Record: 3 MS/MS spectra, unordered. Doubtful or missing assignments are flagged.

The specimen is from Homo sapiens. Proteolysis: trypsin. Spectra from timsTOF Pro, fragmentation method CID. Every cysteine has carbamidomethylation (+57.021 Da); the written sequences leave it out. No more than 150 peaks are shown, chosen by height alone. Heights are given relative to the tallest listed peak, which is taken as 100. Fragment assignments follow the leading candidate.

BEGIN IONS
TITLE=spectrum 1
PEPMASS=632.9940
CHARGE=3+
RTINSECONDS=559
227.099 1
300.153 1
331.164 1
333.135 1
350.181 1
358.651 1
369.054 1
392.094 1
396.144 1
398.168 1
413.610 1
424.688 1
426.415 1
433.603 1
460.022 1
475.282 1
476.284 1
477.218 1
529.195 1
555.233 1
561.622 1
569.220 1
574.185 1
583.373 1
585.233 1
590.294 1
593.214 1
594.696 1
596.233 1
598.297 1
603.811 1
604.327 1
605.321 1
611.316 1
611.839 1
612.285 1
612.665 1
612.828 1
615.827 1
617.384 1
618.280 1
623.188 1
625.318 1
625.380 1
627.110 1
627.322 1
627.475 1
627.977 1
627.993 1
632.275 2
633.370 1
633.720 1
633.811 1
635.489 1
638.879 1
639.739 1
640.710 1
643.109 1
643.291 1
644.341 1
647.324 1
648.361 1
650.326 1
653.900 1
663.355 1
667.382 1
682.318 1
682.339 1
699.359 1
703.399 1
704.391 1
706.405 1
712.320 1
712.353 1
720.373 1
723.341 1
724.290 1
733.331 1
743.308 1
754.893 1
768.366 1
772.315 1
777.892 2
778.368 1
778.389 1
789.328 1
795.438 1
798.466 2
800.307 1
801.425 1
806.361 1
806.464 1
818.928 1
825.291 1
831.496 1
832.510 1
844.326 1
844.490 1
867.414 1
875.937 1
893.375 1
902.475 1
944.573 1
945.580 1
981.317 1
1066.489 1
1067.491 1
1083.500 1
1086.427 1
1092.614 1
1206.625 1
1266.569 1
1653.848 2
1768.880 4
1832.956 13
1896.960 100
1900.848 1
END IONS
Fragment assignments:
y4+: 475.282
y5+ +E: 604.327
y6+ +V: 703.399
y7+ +K: 831.496
y8+ +I: 944.573
y11++ +AYM(+15.99): 663.355
y12++ +N: 720.373
y13++ +D: 777.892
y14+ +V: 1653.848
y15+ +D: 1768.880
y15+++: 590.294
b7+: 806.361
b9+ +M(+15.99)I: 1066.489
b11++ +KV: 647.324
b15++: 875.937
b2-NH3+: 227.099
b5-NH3+: 555.233
b7-NH3+: 789.328
b15-NH3++: 867.414
a7+: 778.368
parent-NH3+++: 627.322
parent+: 1896.960
y13++ 13C: 778.389
y8+ 13C: 945.580
b9+ 13C: 1067.491
Best hit: KDVDNAYM(+15.99)IKVELQSK
Estimated confidence: 0.90
Modifications: oxidation on M8 | Molecular formula: C82H137N21O28S | Mass error: -3.2 ppm

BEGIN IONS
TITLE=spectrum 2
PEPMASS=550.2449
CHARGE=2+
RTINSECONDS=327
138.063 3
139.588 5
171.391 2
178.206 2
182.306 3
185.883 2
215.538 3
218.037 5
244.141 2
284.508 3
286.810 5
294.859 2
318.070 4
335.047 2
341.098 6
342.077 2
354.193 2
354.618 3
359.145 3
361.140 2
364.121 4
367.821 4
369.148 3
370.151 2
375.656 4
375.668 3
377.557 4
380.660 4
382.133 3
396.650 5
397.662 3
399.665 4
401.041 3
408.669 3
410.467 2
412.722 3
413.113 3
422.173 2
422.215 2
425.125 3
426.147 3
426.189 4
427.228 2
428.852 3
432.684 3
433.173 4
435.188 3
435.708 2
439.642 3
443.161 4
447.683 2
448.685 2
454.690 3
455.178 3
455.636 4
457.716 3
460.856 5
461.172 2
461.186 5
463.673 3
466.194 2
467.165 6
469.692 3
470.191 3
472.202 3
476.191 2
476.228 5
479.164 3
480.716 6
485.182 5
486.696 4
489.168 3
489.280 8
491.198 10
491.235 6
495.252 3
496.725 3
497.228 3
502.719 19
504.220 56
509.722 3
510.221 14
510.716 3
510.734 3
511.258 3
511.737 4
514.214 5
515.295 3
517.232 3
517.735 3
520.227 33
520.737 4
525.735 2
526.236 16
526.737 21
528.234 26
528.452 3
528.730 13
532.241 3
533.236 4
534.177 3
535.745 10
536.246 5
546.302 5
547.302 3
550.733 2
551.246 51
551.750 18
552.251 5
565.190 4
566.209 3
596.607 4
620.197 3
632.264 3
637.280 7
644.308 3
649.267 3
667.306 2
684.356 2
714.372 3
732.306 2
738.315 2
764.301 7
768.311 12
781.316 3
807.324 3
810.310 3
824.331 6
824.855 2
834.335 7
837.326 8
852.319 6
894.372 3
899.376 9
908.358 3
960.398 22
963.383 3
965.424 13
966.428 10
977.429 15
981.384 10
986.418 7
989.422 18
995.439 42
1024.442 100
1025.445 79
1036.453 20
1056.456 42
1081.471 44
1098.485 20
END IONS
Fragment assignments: none
Best hit: unknown

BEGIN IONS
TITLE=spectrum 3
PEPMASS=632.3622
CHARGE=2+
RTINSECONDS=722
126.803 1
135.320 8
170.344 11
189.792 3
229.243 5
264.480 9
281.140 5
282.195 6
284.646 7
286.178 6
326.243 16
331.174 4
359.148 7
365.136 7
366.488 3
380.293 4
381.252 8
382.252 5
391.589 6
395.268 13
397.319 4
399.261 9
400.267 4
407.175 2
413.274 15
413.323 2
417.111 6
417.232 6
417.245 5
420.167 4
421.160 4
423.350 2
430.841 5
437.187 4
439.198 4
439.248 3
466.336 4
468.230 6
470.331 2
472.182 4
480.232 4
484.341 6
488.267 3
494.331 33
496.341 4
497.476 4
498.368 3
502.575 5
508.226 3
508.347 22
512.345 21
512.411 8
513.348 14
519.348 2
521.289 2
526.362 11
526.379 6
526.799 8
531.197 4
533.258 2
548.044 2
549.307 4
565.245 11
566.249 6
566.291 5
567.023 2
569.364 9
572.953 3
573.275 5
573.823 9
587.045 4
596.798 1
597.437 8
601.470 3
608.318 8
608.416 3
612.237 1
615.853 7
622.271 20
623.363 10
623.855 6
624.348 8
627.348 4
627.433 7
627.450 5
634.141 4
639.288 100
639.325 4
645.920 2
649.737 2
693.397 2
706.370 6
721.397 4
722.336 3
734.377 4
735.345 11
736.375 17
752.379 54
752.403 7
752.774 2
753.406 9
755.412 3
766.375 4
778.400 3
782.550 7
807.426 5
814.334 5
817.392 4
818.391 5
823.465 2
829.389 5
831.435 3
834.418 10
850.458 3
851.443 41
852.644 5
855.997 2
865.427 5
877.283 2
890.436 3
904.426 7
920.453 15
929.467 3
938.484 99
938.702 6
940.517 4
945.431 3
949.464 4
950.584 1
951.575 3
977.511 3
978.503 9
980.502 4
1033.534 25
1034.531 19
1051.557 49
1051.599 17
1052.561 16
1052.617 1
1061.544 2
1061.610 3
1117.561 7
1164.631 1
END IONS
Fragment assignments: none
Best hit: none found